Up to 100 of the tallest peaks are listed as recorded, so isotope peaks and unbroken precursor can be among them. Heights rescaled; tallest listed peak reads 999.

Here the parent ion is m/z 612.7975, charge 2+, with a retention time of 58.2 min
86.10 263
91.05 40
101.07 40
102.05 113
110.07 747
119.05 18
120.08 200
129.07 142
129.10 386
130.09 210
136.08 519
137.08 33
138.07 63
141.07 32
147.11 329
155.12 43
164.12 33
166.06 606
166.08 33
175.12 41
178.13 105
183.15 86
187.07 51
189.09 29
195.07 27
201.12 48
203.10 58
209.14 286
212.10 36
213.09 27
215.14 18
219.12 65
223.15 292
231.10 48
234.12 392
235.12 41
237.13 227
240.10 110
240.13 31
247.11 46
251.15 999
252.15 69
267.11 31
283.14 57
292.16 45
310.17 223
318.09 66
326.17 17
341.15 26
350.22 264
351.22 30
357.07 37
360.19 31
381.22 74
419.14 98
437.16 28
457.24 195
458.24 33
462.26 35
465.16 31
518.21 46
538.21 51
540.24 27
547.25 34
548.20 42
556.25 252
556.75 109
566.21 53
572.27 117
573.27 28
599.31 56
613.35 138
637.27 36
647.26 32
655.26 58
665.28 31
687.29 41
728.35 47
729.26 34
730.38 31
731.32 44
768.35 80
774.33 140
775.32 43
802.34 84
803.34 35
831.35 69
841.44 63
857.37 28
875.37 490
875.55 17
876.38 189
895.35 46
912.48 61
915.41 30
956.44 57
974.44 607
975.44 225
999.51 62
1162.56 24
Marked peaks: 147.11 = y1 +K | 310.17 = y2 +Y | 457.24 = y3 +F | 572.27 = y4 +D | 687.29 = y5 +D | 774.33 = y6 +S | 875.37 = y7 +T | 974.44 = y8 +V | 556.25 = y9++ +H | 251.15 = b2 +IH | 350.22 = b3 +V | 768.35 = b7 | 915.41 = b8 +F | 129.10 = y1-H2O | 130.09 = y1-NH3 | 292.16 = y2-H2O | 857.37 = y7-H2O | 956.44 = y8-H2O | 547.25 = y9-H2O++ | 223.15 = a2 | 189.09 = int TS | 201.12 = int VT | 209.14 = int HV-CO | 237.13 = int HV | 318.09 = int SDD | 419.14 = int TSDD | 465.16 = int SDDF | 86.10 = imm L/I | 110.07 = imm H | 120.08 = imm F | 136.08 = imm Y | 137.08 = imm Y 13C | 252.15 = b2 13C | 351.22 = b3 13C | 458.24 = y3 13C | 556.75 = y9++ 13C | 573.27 = y4 13C | 876.38 = y7 13C | 975.44 = y8 13C
Proposed sequence: IHVTSDDFYK [0.99]
Formula: C56H81N13O18
Theoretical neutral mass: 1223.5823 Da
Error: -1.5 ppm
Matched intensity: 67%
Backbone bonds with an ion: 9 of 9
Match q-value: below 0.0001
Protein match: MMEL1 (MEDL_17309, A0A8S3R7I6)
Location: 523-532
Precursor neutral mass: 1223.580 Da
Residues whose order the peaks leave open: none
Another precursor seems to contribute: EQTEGEYSALEHESVK (3+), giving 462.26 = y4 | 599.31 = y5 | 728.35 = y6 | 841.44 = y7 | 912.48 = y8 | 999.51 = y9 | 1162.56 = y10

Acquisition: This one is from Mytilus edulis. Recorded for this sample: material: digestive gland mitochondria; extract: phosphoprotein enrichment; treatment: hypoxia-reoxygenation (10 min anoxia, 15 min reoxygenation). The proteins were cleaved with trypsin. The mass spectrometer used for acquisition was Q Exactive.